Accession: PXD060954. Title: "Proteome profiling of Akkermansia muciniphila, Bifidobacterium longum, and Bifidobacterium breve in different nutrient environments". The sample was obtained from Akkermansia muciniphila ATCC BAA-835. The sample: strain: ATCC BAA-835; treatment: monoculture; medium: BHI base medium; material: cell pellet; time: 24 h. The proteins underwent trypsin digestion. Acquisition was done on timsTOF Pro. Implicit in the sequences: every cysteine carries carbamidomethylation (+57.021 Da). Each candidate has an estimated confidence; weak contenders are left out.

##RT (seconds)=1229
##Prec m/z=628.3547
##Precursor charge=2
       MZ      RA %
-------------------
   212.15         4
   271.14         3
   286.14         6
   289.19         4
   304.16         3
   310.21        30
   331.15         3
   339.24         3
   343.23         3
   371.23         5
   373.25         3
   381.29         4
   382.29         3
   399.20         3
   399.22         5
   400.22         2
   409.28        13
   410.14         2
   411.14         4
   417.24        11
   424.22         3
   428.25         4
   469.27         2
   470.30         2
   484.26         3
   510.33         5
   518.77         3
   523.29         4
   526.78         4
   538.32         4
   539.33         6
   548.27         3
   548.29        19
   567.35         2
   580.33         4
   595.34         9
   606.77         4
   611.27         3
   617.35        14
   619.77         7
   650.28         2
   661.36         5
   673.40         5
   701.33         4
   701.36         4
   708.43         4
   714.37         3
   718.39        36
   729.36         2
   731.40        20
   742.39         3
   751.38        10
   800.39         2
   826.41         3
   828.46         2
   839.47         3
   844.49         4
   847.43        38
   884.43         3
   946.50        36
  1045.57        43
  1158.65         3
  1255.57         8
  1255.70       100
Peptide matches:
  PIVVEGIMQAAK [confident]
Molecular formula: C56H98N14O16S
Bonds covered: 9 of 11
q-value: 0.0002
Taxon: Akkermansia muciniphila
Precursor neutral mass: 1254.695 Da
Residues whose order the peaks leave open: A10-K12
Peak assignments: 1255.70 precursor+, 1045.57 y10+, 847.43 y8+, 718.39 y7+, 946.50 y9+, 310.21 b3+, 548.29 y5+, 409.28 b4+, 417.24 y4+, 595.34 b6+, 286.14 internal-VEG, 510.33 a5+, 661.36 y6+, 399.22 internal-VEGI, 289.19 y3+, 381.29 a4+, 538.32 b5+, 523.29 y10++, 708.43 b7+, 701.36 y7-NH3+, 271.14 internal-QAA, 1158.65 y11+, 839.47 b8+, 424.22 y8++, 400.22 y4-NH3+, 567.35 a6+